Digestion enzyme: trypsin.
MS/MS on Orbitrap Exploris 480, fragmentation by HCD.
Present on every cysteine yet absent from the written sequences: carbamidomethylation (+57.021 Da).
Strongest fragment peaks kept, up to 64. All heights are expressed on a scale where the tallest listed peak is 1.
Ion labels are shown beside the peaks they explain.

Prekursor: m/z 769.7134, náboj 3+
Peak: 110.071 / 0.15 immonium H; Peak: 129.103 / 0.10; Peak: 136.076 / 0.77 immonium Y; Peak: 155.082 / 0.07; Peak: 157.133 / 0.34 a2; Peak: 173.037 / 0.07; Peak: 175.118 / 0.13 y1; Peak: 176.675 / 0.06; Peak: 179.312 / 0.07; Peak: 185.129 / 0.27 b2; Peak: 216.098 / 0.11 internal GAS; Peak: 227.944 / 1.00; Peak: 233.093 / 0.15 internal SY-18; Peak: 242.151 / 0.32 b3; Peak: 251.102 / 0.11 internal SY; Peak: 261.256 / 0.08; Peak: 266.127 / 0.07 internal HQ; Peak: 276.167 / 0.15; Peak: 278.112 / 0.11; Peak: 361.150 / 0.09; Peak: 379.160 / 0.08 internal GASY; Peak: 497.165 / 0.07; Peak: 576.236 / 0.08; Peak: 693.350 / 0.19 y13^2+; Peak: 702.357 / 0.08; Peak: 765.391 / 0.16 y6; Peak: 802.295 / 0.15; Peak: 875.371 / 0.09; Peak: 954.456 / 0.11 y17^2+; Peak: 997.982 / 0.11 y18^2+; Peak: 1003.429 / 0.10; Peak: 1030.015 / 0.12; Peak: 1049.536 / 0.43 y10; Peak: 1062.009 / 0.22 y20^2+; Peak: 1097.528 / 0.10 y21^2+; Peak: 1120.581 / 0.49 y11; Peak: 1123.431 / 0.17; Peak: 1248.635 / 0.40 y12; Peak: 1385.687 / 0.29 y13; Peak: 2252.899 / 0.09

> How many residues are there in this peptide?
Peptide length = 22 residues.

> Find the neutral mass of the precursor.
2306.118 Da, calculated as (m/z − 1.00728) × 3.

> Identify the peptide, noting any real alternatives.
LAGASYMDIHQAGGGINFTVER (0.99)

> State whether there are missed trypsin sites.
The peptide contains none.